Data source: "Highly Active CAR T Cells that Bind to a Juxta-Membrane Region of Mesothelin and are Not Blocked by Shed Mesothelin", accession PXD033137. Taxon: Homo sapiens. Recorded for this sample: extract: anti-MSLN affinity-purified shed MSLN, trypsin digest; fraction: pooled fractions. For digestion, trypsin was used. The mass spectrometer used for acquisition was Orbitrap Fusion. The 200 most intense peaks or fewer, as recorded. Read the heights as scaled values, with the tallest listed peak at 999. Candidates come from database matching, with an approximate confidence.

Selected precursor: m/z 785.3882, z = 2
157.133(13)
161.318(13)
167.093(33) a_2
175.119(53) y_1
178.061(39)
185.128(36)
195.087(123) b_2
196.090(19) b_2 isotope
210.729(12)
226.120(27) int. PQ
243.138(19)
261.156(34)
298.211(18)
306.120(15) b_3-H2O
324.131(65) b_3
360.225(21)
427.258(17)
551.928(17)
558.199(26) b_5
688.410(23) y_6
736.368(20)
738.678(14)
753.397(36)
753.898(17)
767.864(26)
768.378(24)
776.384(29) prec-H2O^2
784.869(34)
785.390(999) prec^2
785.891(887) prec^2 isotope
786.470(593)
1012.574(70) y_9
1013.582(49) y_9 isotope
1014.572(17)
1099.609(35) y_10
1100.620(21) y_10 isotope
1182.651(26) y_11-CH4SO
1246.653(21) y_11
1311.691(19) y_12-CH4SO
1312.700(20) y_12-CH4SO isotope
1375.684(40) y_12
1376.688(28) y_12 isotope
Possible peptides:
1) GHEM[Oxidation]SPQVATLIDR (probable)
Mods: oxidation on M4 | Error: +0.1 ppm | Matched intensity: 72% | Cleavages seen: 6 of 13 | Precursor neutral mass: 1568.762 Da